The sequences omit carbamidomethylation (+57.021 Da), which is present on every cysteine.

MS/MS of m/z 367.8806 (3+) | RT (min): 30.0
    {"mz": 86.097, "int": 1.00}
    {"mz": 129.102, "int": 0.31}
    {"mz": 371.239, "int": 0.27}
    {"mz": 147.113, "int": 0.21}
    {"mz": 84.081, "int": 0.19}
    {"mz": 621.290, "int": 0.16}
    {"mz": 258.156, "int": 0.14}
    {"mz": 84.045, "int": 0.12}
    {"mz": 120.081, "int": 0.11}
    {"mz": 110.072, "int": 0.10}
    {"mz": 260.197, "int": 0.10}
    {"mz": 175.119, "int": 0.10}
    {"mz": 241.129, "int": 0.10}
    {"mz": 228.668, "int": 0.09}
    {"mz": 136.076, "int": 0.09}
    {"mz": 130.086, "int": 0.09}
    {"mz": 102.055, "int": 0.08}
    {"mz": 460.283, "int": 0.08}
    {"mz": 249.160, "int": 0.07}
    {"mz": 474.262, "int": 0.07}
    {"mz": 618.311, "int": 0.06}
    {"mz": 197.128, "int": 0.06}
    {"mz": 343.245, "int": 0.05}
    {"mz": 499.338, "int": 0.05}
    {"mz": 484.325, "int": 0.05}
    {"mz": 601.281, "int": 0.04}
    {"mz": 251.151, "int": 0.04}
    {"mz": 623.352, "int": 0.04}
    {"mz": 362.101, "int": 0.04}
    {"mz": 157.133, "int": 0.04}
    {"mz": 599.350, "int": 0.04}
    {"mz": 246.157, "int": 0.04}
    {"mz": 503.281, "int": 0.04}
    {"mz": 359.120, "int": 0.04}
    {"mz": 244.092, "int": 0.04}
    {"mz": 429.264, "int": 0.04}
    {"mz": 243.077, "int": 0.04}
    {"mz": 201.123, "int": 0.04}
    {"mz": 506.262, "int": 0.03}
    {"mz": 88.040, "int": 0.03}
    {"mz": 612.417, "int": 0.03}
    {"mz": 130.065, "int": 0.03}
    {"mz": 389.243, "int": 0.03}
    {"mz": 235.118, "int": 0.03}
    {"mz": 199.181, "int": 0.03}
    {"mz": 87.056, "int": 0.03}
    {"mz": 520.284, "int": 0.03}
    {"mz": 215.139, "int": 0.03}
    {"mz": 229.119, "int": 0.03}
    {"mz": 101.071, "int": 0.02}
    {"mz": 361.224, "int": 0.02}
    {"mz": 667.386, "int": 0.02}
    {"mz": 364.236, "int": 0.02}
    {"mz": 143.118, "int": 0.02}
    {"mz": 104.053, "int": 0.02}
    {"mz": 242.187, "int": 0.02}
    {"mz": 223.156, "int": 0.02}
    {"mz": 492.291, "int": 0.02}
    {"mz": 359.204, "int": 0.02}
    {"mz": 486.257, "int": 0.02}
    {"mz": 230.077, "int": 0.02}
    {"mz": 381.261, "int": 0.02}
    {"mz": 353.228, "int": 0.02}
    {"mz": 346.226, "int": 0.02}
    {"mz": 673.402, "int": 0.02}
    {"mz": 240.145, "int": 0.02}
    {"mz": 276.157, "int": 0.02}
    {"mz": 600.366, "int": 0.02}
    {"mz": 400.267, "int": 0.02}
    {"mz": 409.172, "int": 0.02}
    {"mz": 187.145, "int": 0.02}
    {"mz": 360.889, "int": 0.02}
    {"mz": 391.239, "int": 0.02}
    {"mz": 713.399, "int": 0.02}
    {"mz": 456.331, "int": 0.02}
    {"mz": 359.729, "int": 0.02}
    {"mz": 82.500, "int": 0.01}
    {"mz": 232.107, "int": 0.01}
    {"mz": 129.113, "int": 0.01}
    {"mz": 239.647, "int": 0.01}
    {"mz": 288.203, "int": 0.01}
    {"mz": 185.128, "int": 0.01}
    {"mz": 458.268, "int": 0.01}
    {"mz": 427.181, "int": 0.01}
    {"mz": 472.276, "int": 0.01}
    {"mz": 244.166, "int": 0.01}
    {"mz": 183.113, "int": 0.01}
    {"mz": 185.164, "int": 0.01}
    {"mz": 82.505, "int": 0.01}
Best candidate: TRLLDNEIK
Posterior probability: 0.99
PTMs: none
Theoretical neutral mass: 1100.6190 Da
Error: +0.9 ppm
Protein match: AAA+ ATPase domain-containing protein (100115023, A0A7M7GEU2)
Location: 33-41
Protein's organism: Nasonia vitripennis
Fragment matches: 84.05 (imm(E-H2O)) | 84.08 (imm(K-NH3)) | 86.10 (imm(L/I)) | 87.06 (imm(N)) | 88.04 (imm(D)) | 102.06 (imm(E)) | 129.10 (y1-H2O) | 129.11 (imm(R)) | 130.09 (y1-NH3) | 147.11 (y1) | 201.12 (internal LD-CO) | 229.12 (internal LD) | 230.08 (internal DN) | 240.15 (b2-H2O) | 241.13 (b2-NH3) | 242.19 (y2-H2O) | 244.09 (internal NE) | 258.16 (b2) | 260.20 (y2) | 343.25 (a3) | 353.23 (b3-H2O) | 359.12 (internal DNE) | 371.24 (b3) | 389.24 (y3) | 456.33 (a4) | 484.33 (b4) | 486.26 (y4-NH3) | 503.28 (y4) | 599.35 (b5) | 601.28 (y5-NH3) | 618.31 (y5) | 713.40 (b6)
Probably mixed in: HLIQLVRPK (3+, m/z 368.57): 244.17 (y2) | 251.15 (b2) | 364.24 (b3) | 400.27 (y3) | 492.29 (b4) | 499.34 (y4) | 612.42 (y5)

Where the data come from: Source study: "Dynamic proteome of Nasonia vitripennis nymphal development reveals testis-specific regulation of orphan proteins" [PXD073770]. Biological source: Nasonia vitripennis. Proteolysis: trypsin. For these measurements the instrument was Q Exactive HF.